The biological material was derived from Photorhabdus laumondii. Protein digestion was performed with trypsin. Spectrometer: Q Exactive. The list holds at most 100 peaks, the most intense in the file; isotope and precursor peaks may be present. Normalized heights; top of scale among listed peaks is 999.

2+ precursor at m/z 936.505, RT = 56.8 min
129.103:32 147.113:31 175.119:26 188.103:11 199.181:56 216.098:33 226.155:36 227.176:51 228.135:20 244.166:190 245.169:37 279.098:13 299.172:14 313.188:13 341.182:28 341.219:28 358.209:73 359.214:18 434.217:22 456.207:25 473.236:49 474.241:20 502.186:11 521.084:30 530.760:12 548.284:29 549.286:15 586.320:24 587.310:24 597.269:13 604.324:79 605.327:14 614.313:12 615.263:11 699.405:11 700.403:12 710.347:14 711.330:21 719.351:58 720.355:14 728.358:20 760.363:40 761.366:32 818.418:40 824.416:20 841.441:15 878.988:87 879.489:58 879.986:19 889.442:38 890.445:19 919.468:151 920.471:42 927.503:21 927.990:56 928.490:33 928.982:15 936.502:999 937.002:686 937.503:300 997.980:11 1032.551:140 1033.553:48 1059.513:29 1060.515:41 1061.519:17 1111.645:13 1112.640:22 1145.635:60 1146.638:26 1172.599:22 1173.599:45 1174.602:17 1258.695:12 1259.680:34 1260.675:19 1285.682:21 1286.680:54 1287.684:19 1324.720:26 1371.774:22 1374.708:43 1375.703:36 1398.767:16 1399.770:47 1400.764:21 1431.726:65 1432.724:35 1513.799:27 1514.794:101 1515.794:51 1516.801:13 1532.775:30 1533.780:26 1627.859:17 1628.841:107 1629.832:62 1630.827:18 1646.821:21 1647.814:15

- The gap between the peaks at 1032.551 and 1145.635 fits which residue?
  A residue mass of 113.084, that of leucine or isoleucine (L/I), matches the observed gap of 113.084.

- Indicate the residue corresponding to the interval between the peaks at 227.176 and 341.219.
  It works out to 114.043, which fits asparagine (N) (residue mass 114.043).

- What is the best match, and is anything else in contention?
  ILNTGNNIITVDGLC(cam)VR
Conf.: 99%

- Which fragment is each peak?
  175.119 y1 | 199.181 a2 | 227.176 b2 | 341.219 b3 | 434.217 y3 | 604.324 y5 | 605.327 y5 isotope | 710.347 b7-NH3 | 719.351 y6 | 720.355 y6 isotope | 818.418 y7 | 919.468 y8 | 920.471 y8 isotope | 927.503 p-H2O++ | 927.990 p-NH3++ | 928.490 p-NH3++ isotope | 928.982 p-NH3++ 2nd isotope | 936.502 p++ | 937.002 p++ isotope | 937.503 p++ 2nd isotope | 1032.551 y9 | 1033.553 y9 isotope | 1145.635 y10 | 1146.638 y10 isotope | 1259.680 y11 | 1260.675 y11 isotope
Probably mixed in: DYLRPDIGEILIDNPK, 2+, precursor 936.00. Ions: 147.113 y1 | 244.166 y2 | 279.098 b2 | 358.209 y3 | 473.236 y4 | 548.284 b4 | 586.320 y5 | 699.405 y6 | 760.363 b6 | 1059.513 b9 | 1111.645 y10 | 1172.599 b10 | 1285.682 b11 | 1398.767 b12 | 1513.799 b13